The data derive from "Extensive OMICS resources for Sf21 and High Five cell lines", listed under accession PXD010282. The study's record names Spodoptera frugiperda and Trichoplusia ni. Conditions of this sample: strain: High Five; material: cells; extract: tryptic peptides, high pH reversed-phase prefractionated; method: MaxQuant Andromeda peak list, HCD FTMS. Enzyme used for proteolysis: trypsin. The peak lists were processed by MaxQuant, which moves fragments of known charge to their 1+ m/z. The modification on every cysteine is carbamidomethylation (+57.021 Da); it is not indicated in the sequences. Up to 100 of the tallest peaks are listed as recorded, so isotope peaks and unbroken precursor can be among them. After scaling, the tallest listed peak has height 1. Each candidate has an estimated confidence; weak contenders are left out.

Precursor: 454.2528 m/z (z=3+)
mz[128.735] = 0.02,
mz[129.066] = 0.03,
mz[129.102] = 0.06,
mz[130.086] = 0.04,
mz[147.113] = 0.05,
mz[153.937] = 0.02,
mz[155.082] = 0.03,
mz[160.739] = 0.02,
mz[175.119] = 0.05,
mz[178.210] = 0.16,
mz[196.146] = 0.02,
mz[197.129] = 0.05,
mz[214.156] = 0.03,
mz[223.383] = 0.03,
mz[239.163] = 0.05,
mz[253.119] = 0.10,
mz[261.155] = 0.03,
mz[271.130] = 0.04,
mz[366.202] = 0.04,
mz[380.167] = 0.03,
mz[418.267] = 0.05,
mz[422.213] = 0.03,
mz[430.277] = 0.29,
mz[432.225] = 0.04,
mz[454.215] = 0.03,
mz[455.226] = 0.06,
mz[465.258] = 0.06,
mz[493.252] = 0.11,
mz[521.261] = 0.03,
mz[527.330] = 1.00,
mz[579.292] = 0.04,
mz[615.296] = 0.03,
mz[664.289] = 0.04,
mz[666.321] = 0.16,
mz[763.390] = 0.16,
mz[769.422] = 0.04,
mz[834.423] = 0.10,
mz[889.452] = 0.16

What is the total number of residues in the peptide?
Length: 16 residues.

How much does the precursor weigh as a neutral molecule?
First m/z − 1.00728, then × 3: 1359.737 Da.

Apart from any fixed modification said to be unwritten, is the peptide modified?
Modifications to report: none.

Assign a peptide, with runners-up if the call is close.
1. AGGGHLVGGGAPGVVR: 99%

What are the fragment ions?
129.066: b2, 155.082: int. PG, 175.119: y1, 380.167: b5, 430.277: y4, 465.258: a6, 493.252: b6, 527.330: y5, 763.390: b10, 834.423: b11

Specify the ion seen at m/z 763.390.
Ion: b10. m/z: 763.390. Corresponds to the first 10 residues (AGGGHLVGGG), charge 1+.

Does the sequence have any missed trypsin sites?
None.

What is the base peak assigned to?
m/z 527.330 is labelled y5, which refers to the last 5 residues (PGVVR), charge 1+.